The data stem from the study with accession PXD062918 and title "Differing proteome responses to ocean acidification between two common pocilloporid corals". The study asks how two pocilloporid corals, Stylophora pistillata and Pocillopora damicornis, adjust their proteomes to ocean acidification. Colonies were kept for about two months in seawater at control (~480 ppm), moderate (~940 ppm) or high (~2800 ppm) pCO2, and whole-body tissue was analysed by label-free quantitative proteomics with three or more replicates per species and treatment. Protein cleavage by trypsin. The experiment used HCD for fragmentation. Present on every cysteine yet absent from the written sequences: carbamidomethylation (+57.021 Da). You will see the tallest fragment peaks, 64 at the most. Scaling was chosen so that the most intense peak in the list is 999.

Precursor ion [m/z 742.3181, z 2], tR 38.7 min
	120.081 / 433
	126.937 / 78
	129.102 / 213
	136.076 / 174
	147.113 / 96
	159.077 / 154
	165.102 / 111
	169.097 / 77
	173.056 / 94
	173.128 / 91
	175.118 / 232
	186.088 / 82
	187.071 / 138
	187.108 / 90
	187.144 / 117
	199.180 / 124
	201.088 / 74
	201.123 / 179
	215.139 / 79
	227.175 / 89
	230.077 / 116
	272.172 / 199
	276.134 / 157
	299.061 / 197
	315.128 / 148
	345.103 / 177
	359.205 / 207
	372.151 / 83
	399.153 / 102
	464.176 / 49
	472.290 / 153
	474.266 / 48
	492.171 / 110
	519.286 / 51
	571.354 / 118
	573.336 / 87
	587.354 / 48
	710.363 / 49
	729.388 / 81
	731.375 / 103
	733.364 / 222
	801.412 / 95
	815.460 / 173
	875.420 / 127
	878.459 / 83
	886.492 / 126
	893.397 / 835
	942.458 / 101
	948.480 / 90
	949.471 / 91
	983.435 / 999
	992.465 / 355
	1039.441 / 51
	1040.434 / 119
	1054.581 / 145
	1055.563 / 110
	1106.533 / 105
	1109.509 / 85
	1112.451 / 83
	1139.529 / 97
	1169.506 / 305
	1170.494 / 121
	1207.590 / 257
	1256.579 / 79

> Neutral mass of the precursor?
By the relation M = (m/z − 1.00728) × 2, M is 1482.622 Da.

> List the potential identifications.
DGGDFVCCTLSPR
Estimated probability: 99%
Competing matches: nothing close

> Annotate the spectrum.
imm F (120.081), b2 (173.056), y1 (175.118), b3 (230.077), y2 (272.172), b4 (345.103), y3 (359.205), a5 (464.176), y4 (472.290), b5 (492.171), y5 (573.336), y6 (733.364), y7 (893.397), y8 (992.465), y9 (1139.529)

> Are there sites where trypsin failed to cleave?
It has none.

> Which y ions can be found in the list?
y1, y2, y3, y4, y5, y6, y7, y8 and y9.